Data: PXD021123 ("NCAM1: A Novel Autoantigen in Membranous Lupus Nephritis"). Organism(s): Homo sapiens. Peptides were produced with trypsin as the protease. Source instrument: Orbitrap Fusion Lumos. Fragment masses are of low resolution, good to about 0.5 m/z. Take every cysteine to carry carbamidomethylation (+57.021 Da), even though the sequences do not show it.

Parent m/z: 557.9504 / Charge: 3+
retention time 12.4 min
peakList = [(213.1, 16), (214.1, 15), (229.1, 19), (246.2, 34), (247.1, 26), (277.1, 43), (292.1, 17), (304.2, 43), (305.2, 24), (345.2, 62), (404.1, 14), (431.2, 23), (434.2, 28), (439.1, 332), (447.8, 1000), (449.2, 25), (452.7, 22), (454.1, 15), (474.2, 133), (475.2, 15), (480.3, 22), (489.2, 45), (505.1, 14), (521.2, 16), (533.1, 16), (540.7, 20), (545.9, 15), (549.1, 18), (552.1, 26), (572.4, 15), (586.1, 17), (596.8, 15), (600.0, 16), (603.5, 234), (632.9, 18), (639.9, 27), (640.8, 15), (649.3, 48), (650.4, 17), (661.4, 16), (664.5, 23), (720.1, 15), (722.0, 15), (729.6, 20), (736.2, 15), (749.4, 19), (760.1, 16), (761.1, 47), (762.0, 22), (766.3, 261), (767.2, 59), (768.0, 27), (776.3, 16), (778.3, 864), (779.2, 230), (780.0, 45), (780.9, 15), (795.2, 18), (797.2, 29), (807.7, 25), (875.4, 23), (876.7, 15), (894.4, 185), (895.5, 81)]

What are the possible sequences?
TLKSFSMVDSSISNR 0.95

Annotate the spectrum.
y_8 2+	439.1
b_8 2+	447.8
y_4	489.2
parent-H2O 3+	552.1
y_7	778.3
y_7 isotope	779.2
b_8	894.4
b_8 isotope	895.5

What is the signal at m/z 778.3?
The signal at m/z 778.3 is annotated y_7: the last 7 residues (DSSISNR), charge 1+.

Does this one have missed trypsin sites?
missed=1; after K3.

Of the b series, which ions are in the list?
b8.

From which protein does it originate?
Atos homolog protein A (ATOSA, Q32MH5), residues 335 to 349.